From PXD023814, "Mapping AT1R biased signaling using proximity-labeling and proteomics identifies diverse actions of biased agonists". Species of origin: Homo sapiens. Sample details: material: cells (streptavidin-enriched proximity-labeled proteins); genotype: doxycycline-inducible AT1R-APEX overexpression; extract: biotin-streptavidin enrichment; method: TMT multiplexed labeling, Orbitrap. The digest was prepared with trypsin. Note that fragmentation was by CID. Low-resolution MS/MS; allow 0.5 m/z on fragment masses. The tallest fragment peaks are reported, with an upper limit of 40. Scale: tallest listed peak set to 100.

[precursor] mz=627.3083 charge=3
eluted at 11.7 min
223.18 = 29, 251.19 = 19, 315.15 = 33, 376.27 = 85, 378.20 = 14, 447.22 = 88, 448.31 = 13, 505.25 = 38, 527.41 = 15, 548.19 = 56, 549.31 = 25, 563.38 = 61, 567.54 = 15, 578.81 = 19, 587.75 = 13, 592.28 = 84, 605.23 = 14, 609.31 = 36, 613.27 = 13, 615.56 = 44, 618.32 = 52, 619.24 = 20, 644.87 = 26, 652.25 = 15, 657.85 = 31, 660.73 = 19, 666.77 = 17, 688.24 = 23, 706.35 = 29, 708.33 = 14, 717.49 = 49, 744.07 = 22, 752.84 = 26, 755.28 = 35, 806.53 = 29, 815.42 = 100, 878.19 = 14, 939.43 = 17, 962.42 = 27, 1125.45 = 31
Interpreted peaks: 376.27: y(1)+; 378.20: y(4)++; 505.25: y(2)+; 563.38: b(7)++; 567.54: y(7)++; 592.28: y(3)+; 644.87: b(8)++; 666.77: y(9)-NH3++ or y(9)-H2O++; 688.24: b(9)++; 744.07: b(10)-H2O++; 752.84: b(10)++; 755.28: y(4)+; 962.42: b(6)+; 1125.45: b(7)+
Best hit: [+229.1629]-DWTDTNYYSEK[+229.1629] 99%
Calculated mass: 1878.9042 Da
Matched intensity: 38%
Cleavages seen: 6 of 10
Protein: Tetraspanin-6 (TSPAN6, O43657)